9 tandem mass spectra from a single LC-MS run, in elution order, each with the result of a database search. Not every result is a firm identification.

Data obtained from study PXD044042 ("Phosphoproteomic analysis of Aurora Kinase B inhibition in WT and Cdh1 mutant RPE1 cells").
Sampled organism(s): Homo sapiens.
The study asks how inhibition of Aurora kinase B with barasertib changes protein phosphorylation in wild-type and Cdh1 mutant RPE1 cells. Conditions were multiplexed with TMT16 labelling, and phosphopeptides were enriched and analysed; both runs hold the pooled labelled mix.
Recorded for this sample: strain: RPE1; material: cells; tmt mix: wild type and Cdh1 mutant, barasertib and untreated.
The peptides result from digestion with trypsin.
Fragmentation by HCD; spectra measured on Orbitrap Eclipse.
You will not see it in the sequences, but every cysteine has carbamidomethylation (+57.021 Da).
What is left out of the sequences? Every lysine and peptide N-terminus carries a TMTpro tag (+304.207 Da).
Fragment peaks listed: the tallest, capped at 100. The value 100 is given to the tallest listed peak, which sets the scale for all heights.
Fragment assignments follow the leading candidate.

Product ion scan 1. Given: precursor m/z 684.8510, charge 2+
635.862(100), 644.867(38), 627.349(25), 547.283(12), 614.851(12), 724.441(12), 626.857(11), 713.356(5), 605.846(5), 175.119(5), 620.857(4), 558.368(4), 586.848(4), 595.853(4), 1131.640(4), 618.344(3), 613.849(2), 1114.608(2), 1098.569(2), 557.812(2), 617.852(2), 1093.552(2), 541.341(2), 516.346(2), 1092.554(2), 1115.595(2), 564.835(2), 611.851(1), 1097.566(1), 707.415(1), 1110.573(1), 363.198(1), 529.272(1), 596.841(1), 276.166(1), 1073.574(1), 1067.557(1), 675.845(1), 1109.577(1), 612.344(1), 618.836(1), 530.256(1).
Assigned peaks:
  635.862 prec-H3PO4++
  547.283 y5
  724.441 b4-H3PO4
  713.356 y7-H3PO4
  175.119 y1
  558.368 b2
  541.341 b2-NH3
  363.198 y3
  529.272 y5-H2O
  276.166 y2
  675.845 prec-H2O++
  530.256 y5-NH3
Peptide matches:
1. PRPS[Phospho]PSSTR 0.99
Theoretical neutral mass: 1367.6883 Da | Mass error: -0.6 ppm | Protein's organism: Homo sapiens

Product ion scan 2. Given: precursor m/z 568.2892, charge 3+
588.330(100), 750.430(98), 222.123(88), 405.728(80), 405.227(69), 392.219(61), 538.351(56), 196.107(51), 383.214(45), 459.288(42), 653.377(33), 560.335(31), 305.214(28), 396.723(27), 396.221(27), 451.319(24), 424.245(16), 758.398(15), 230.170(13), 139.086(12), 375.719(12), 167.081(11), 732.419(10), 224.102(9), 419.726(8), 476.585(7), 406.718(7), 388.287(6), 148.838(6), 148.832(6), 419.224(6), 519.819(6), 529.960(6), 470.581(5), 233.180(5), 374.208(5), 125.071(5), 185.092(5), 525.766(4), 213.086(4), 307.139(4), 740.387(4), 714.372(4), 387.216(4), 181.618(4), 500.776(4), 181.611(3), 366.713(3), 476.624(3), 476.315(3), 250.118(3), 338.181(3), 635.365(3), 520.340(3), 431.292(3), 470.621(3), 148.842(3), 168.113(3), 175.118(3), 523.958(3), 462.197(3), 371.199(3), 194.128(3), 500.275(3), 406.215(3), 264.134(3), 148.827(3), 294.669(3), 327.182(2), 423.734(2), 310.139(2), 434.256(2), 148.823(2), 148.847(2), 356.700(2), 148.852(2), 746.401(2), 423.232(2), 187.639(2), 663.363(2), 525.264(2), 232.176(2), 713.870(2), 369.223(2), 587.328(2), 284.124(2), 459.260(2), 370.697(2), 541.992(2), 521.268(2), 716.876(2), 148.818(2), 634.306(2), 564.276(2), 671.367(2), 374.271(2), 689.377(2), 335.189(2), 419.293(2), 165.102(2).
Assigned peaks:
  588.330 b3
  750.430 y4
  538.351 y2
  459.288 b2
  653.377 y3
  560.335 a3
  305.214 intact tag
  451.319 y1
  424.245 y5++
  758.398 b5-H3PO4
  375.719 y4++
  732.419 y4-H2O
  366.713 y4-H2O++
  635.365 y3-H2O
  520.340 y2-H2O
  431.292 a2
  310.139 internal PPD
  671.367 b4-H2O
  374.271 a1
  689.377 b4
Peptide matches:
1. PGETS[Phospho]PPDSK 0.98
Theoretical neutral mass: 1701.8472 Da | Mass error: -0.8 ppm | Protein's organism: Homo sapiens

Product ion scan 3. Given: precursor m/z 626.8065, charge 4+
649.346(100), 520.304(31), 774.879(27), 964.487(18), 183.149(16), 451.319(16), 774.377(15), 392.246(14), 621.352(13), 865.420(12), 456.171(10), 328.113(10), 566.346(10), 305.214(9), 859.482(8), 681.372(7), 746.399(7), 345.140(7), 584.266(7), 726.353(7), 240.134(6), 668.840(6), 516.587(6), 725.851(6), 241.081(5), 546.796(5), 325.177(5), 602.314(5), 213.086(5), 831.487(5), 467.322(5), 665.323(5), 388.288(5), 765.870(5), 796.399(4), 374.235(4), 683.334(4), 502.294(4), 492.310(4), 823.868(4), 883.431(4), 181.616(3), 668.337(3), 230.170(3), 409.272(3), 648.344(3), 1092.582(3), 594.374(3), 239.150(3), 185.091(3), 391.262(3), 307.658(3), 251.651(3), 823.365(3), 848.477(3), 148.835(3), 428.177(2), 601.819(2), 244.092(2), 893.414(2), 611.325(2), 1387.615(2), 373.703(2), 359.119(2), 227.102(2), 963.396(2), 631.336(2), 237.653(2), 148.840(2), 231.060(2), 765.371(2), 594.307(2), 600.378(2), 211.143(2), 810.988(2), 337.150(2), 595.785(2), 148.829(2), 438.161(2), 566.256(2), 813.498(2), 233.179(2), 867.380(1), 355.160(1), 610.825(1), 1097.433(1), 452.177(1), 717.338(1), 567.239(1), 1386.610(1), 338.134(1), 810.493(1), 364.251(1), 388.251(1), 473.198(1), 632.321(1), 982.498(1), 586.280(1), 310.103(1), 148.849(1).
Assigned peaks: none made
Peptide matches: no peptide assigned

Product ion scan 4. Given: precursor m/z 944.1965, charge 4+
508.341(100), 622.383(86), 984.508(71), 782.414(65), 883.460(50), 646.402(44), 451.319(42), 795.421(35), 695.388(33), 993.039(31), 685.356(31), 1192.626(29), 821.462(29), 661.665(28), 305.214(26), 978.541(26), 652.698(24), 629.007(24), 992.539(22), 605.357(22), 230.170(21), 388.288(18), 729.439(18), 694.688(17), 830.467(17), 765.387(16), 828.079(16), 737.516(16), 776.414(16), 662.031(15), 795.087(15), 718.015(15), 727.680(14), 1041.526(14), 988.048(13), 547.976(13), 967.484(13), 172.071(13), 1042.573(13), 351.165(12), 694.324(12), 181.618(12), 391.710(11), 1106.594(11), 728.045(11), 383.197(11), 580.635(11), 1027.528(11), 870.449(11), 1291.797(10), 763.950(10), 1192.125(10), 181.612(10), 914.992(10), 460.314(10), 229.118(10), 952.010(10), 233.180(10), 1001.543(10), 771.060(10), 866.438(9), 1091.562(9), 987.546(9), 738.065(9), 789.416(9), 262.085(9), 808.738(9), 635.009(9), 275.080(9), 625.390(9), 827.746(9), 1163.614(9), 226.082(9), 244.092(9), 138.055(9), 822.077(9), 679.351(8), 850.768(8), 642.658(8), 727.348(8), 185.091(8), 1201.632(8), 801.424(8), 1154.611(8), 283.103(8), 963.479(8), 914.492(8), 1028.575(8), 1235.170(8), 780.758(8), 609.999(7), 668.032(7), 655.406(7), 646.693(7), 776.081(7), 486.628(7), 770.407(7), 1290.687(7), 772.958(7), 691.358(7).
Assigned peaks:
  508.341 y2
  622.383 y3
  984.508 y6
  782.414 y4
  883.460 y5
  646.402 b6-H3PO4++
  451.319 y1
  695.388 b6++
  305.214 intact tag
  605.357 y3-NH3
  765.387 y4-NH3
  737.516 b1
  967.484 y6-NH3
  391.710 y4++
  383.197 y4-NH3++
  1291.797 b6-H3PO4
  460.314 b3-H3PO4++
  866.438 y5-NH3
  789.416 y12-H2O++
  226.082 internal GEG-H2O
  244.092 internal GEG
  1154.611 y8
Peptide matches:
1. KLS[Phospho]SERPS[Phospho]S[Phospho]DGEGVVENGITTCNGK 0.80
2. KLSS[Phospho]ERPS[Phospho]S[Phospho]DGEGVVENGITTCNGK 0.05
Protein's organism: Homo sapiens

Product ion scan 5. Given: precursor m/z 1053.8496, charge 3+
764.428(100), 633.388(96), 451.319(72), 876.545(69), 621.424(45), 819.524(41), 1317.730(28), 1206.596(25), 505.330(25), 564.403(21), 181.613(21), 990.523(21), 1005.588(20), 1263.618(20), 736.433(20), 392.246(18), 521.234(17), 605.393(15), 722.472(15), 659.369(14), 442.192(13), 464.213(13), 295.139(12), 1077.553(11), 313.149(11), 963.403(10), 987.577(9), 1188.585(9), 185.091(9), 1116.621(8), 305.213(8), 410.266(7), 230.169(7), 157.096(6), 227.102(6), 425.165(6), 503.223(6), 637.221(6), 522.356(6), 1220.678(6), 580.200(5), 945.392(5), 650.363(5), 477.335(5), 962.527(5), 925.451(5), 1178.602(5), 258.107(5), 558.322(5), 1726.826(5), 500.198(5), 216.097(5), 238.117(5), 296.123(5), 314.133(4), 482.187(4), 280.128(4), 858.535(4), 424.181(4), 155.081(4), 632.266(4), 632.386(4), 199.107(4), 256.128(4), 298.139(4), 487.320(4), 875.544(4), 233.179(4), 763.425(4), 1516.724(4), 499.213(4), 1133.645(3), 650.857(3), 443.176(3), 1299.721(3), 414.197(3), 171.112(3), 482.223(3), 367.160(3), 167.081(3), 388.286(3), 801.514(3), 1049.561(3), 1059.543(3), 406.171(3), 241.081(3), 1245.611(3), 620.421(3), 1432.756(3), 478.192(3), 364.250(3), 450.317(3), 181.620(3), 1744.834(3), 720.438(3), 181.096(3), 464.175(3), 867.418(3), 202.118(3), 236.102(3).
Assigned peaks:
  764.428 b4
  633.388 b3
  451.319 y1
  876.545 y6
  621.424 y3
  819.524 y5
  1317.730 y10
  1206.596 b8
  505.330 b2
  564.403 y2
  990.523 b6
  1005.588 y7
  1263.618 b9
  736.433 a4
  392.246 b1
  605.393 a3
  722.472 y4
  659.369 y10++
  442.192 internal PSQE
  295.139 internal PSQ-H2O
  1077.553 b7
  313.149 internal PSQ
  987.577 y7-H2O
  1188.585 b8-H2O
  185.091 internal PS
  1116.621 y8-NH3
  305.213 intact tag
  410.266 y5++
  157.096 internal PS-CO
  227.102 internal PE
  1220.678 y9
  580.200 internal PS[Phospho]SLD
  650.363 y10-H2O++
  477.335 a2
  962.527 a6
  1178.602 a8
  258.107 internal QE
  558.322 y8-H2O++
  500.198 internal PESEG
  216.097 internal SQ
  238.117 internal GPT-H2O
  296.123 internal PES-H2O
  314.133 internal PES
  858.535 y6-H2O
  155.081 internal GP
  199.107 internal PT
  256.128 internal GPT
  487.320 b2-H2O
  1516.724 b12-H3PO4
  499.213 internal PSQEG
  1133.645 y8
  650.857 y10-NH3++
  443.176 internal PESE
  1299.721 y10-H2O
  171.112 internal GL
  167.081 internal PS-H2O
  801.514 y5-H2O
  1049.561 a7
  1059.543 b7-H2O
  1245.611 b9-H2O
  1432.756 y11
  364.250 a1
  1744.834 b14-H3PO4
  181.096 internal PT-H2O
Peptide matches:
1. SLQMPESEGPS[Phospho]SLDPSQEGPTGLK 0.60
2. SLQMPESEGPSS[Phospho]LDPSQEGPTGLK 0.40
Protein's organism: Homo sapiens

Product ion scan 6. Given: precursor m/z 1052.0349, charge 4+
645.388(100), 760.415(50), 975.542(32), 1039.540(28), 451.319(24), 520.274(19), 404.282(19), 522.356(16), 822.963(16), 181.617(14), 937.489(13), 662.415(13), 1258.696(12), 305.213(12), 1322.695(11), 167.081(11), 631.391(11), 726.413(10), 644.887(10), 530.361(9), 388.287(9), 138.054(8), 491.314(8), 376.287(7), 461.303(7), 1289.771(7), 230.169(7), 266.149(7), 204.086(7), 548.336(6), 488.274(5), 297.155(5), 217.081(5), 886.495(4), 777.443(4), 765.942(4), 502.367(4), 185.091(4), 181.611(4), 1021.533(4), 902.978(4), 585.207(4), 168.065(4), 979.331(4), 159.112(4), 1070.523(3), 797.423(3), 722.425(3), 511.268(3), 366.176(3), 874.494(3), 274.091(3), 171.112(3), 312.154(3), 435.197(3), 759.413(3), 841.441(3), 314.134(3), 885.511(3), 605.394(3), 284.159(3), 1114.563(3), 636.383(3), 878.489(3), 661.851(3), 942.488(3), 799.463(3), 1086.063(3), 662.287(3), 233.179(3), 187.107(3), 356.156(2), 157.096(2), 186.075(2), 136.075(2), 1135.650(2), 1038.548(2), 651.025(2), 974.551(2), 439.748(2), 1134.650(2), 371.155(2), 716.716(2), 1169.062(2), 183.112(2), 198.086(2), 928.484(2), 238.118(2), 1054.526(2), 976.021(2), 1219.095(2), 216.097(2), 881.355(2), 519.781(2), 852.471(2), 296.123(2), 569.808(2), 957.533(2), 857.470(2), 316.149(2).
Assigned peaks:
  645.388 b4
  760.415 b5
  975.542 y7-CH4SO
  1039.540 y7
  451.319 y1
  520.274 y7++
  404.282 b1
  522.356 y2
  822.963 b11++
  937.489 b13-H3PO4++
  662.415 y4-CH4SO
  1258.696 y10-CH4SO
  305.213 intact tag
  1322.695 y10
  167.081 internal PS-H2O
  726.413 y4
  530.361 internal PK
  491.314 b2
  376.287 a1
  1289.771 b7
  266.149 internal VPS-H2O
  548.336 b3
  488.274 y7-CH4SO++
  297.155 internal PAQ
  217.081 internal SE
  777.443 y5-CH4SO
  765.942 b10++
  502.367 internal PK-CO
  185.091 internal PS
  1021.533 y7-H2O
  902.978 b12++
  159.112 internal SV-CO
  1070.523 b15++
  722.425 b9++
  511.268 y7-H2O++
  841.441 y5
  314.134 internal PTN[Deamidated]
  885.511 internal PKPGSN
  605.394 y3-CH4SO
  284.159 internal VPS
  636.383 b7-H2O++
  878.489 y6-CH4SO
  661.851 y10++
  942.488 y6
  187.107 internal SV
  356.156 internal PGSN
  157.096 internal PS-CO
  371.155 internal PTN[Deamidated]G
  1169.062 b17-H2O++
  198.086 internal QS-H2O
  1219.095 b18-NH3++
  216.097 internal QS
  296.123 internal PTN[Deamidated]-H2O
  569.808 y8++
  857.470 b6
  316.149 internal SEV
Peptide matches:
1. VSGPDPKPGSNCS[Phospho]PAQSVLSEVPSVPTN[Deamidated]GM[Oxidation]AK via the M+1 peak 0.90
Theoretical neutral mass: 4203.1051 Da | Protein's organism: Homo sapiens

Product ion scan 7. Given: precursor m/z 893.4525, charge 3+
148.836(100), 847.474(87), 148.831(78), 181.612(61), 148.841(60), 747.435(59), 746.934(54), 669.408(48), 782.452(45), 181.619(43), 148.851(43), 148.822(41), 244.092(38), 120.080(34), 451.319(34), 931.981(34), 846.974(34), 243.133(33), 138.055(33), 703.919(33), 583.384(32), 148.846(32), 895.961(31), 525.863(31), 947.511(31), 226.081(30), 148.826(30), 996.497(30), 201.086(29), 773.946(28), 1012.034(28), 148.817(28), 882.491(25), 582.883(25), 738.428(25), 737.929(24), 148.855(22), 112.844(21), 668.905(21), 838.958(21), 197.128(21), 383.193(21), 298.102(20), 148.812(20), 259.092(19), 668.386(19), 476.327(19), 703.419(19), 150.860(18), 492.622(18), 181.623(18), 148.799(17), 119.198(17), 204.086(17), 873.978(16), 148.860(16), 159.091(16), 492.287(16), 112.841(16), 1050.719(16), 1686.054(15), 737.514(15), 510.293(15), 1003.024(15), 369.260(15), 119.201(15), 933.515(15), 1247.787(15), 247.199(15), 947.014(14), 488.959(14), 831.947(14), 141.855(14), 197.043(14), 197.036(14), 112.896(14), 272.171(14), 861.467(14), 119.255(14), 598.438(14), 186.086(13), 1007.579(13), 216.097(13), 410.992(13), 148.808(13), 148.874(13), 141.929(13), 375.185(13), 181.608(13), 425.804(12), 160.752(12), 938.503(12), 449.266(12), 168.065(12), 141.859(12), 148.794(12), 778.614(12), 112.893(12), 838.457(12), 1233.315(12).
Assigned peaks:
  747.435 b9-H3PO4++ iso1
  746.934 b9-H3PO4++
  782.452 b10-H3PO4++
  846.974 b11-H3PO4++
  243.133 y2-H2O
  583.384 b5++ iso1
  895.961 b11++
  525.863 b4++
  947.511 b13-H3PO4++ iso1
  882.491 b12-H3PO4++
  582.883 b5++
  668.905 b7++
  476.327 b3++
  703.419 b8-H3PO4++
  1050.719 b4
  737.514 b1
  369.260 b1++
  947.014 b13-H3PO4++
  375.185 y3
  425.804 b2++
Peptide matches:
1. KITVNGDS[Phospho]SAEAEELANEI 0.85
2. KITVNGDSS[Phospho]AEAEELANEI 0.10
Theoretical neutral mass: 2677.3345 Da | Mass error: +0.4 ppm | Protein's organism: Homo sapiens

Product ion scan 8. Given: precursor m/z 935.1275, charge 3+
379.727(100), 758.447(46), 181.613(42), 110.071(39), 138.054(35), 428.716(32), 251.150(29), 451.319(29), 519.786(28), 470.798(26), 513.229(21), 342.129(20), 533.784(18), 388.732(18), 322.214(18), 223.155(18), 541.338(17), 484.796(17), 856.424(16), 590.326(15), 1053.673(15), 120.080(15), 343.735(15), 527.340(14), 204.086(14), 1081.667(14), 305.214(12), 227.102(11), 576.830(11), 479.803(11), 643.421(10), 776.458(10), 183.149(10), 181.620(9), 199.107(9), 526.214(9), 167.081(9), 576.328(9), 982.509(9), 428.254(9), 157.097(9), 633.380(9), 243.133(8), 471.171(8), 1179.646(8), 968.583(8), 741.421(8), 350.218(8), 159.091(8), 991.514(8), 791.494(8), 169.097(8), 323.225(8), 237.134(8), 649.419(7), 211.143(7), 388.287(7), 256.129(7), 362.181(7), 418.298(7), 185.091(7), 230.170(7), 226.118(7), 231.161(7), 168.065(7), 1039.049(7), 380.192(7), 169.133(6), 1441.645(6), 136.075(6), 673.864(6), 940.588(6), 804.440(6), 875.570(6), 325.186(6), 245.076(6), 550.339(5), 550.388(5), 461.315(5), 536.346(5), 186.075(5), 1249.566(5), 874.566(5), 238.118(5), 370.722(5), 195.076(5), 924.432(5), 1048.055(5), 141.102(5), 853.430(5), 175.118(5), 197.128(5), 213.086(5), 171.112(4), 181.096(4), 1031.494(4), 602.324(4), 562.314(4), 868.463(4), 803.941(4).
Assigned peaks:
  379.727 b4-H3PO4++
  758.447 b4-H3PO4
  110.071 immonium H
  428.716 b4++
  513.229 y4
  342.129 internal PED
  533.784 b6++
  322.214 b3-H3PO4++
  541.338 b7-H3PO4++
  484.796 b6-H3PO4++
  856.424 b4
  590.326 b7++
  1081.667 b7-H3PO4
  305.214 intact tag
  643.421 b3-H3PO4
  526.214 internal PSPED
  428.254 b5-H3PO4++
  633.380 b9-H3PO4++
  471.171 internal PEDE
  1179.646 b7
  968.583 b6-H3PO4
  350.218 internal LVH
  362.181 internal HLE-H2O
  231.161 b1++
  380.192 internal HLE
  804.440 b12-H3PO4++ iso1
  245.076 y2-H2O
  461.315 b1
  1031.494 b16-NH3++
  868.463 b13-H3PO4++
  803.941 b12-H3PO4++
Peptide matches:
1. RLS[Phospho]DPLLPSPEDETGSLVHLED 0.90
Theoretical neutral mass: 2802.3649 Da | Mass error: -1.5 ppm | Protein's organism: Homo sapiens

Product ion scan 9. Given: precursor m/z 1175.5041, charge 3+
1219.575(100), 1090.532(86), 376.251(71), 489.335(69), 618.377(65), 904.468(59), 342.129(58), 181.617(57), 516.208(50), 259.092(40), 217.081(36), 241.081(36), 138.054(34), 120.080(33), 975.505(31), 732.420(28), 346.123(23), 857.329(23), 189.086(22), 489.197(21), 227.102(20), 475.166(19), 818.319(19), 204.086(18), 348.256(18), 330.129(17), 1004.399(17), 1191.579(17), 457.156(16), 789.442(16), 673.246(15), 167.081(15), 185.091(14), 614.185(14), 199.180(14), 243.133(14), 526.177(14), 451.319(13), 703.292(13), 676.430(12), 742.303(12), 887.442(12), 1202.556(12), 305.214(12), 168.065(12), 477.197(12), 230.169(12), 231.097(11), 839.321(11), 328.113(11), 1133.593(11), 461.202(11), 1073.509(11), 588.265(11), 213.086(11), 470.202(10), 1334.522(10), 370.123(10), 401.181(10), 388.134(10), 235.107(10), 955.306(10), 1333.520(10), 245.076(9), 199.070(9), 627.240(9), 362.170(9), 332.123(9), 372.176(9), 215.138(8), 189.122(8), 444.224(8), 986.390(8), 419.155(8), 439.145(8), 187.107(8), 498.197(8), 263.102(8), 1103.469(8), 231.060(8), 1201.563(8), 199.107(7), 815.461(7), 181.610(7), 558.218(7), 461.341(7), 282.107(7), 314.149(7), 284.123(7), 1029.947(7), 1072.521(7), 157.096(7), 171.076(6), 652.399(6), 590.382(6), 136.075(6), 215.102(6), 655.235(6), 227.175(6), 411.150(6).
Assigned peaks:
  1219.575 b9
  1090.532 b8
  376.251 b1
  489.335 b2
  618.377 b3
  904.468 b6
  342.129 internal DEP
  120.080 immonium F
  975.505 b7
  732.420 b4
  346.123 internal SEE
  489.197 internal PEDF
  475.166 internal SEEE
  348.256 a1
  330.129 internal VDD
  1191.579 a9
  457.156 internal DPED
  789.442 b5
  614.185 internal PS[Phospho]FSD
  703.292 internal PEDFVD
  887.442 b6-NH3
  1202.556 b9-NH3
  305.214 intact tag
  477.197 internal DFVD
  328.113 internal SEE-H2O
  1073.509 b8-NH3
  588.265 internal PEDFV
  370.123 internal EEE-H2O
  388.134 internal EEE
  362.170 internal DFV
  372.176 internal EEL
  189.122 y2
  1201.563 b9-H2O
  461.341 a2
  1072.521 b8-H2O
  590.382 a3
Peptide matches:
1. ALENGDADEPS[Phospho]FSDPEDFVDDVSEEELLG 0.45
2. ALENGDADEPSFSDPEDFVDDVS[Phospho]EEELLG 0.20
3. ALENGDADEPSFS[Phospho]DPEDFVDDVSEEELLG 0.20
Protein's organism: Homo sapiens